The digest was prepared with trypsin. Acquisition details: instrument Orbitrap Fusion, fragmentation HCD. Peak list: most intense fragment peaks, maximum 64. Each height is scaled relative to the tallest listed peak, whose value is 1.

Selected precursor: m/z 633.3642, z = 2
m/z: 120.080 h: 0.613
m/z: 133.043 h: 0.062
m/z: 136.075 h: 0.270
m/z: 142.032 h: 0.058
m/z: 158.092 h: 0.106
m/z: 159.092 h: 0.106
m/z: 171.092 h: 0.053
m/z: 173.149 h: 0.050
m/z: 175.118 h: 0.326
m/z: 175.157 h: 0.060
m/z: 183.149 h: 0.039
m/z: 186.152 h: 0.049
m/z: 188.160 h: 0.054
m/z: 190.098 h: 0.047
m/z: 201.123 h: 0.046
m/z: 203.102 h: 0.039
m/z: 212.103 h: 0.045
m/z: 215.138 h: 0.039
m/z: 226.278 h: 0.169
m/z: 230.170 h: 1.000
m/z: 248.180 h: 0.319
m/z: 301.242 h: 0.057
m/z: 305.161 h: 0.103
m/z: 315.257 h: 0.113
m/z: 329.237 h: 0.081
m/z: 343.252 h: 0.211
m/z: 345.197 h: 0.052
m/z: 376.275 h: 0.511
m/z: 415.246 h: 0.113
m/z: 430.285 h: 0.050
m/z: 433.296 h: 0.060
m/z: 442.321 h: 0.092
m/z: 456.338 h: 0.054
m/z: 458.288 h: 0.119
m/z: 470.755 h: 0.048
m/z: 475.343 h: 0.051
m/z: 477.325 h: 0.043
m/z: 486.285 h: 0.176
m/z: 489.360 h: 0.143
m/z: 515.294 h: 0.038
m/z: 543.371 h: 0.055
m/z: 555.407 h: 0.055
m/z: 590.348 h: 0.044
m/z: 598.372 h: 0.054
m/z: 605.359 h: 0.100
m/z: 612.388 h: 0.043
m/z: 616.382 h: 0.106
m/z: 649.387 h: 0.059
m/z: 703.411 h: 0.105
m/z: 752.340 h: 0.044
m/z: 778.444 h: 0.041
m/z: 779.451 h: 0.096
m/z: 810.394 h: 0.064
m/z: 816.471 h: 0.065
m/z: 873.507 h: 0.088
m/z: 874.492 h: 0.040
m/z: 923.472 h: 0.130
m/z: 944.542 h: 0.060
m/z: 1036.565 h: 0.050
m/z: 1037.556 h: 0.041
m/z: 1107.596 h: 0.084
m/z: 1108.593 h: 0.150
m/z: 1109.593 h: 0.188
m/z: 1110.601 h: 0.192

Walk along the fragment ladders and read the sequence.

For precursor m/z 633.3642 and charge 2+: neutral mass 1264.714 Da.

y-ion ladder, read starting at the C-terminus, from H2O plus a proton (19.018):
y1 175.118: +156.100 = R
y 810.394: +635.276 = unidentified residues
y 923.472: +113.078 = L/I
What is left from the last y ion to MH+: 342.25 = L/I with the terminal +229.16

b series read N-terminus first; origin at a proton (1.007):
b1 343.252: +342.245 = L/I with the terminal +229.16
b2 456.338: +113.086 = L/I
b3 543.371: +87.033 = S
b4 703.411: +160.040 = C(+57.02)
b6 873.507: +170.096 = a mass that would fit A + V, or G + L/I
b7 944.542: +71.035 = A
(MH+ - H2O) less the final b ion: 303.17 = a mass that would fit F + R

Given the precursor mass, the b ion at 944.542 and the y ion at 175.118 break bonds that are 147.07 apart: F

What the steps support is (tmt)-LLSC(cam)[170.096]AFR; they leave the rest open. L stands for leucine or isoleucine, which have the same mass.

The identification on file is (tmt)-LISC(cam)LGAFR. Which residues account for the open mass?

The gap of 170.096 is LG, calculated 170.106.
The whole peptide comes to 1264.716 Da, against 1264.714 measured.

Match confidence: secure, 99%
Peak identities:
120.08  imm(F)
133.04  imm(C(cam))
158.09  y1-NH3
175.12  y1
230.17  tag ion
305.16  y2-NH3
315.26  a1
343.25  b1
456.34  b2
543.37  b3
703.41  b4
810.39  y7
873.51  b6
923.47  y8
944.54  b7